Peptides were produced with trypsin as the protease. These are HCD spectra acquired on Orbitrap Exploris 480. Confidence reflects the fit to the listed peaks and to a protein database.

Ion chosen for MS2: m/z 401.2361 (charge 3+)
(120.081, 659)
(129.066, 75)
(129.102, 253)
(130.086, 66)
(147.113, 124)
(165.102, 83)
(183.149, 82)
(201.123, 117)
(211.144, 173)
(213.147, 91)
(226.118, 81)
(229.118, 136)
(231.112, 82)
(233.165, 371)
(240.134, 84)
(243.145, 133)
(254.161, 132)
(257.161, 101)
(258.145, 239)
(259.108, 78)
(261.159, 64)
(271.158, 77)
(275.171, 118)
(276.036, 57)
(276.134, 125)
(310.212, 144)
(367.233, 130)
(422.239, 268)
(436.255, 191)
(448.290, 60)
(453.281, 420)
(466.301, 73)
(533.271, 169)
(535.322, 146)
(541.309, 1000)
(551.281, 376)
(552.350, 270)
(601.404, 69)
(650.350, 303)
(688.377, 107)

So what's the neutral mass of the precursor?
1200.686 Da, obtained as 3 × (m/z − 1.00728).

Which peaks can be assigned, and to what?
147.113 y1, 275.171 y2, 422.239 y3, 551.281 y4, 650.350 y5, 243.145 b2, 453.281 b4, 552.350 b5, 129.102 y1-18, 130.086 y1-17, 257.161 y2-18, 258.145 y2-17, 533.271 y4-18, 226.118 b2-17, 436.255 b4-17, 535.322 b5-17, 183.149 internal PL-28, 201.123 internal VE-28, 211.144 internal PL, 229.118 internal VE, 276.134 internal FQ, 310.212 internal PLV, 120.081 immonium F

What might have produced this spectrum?
NKPLVVEFQK - confident, 99%

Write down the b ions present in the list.
b2, b4 and b5.

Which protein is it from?
Kunitz-type trypsin inhibitor KTI2 (KTI2, P25273, Glycine max), residues 189 to 198.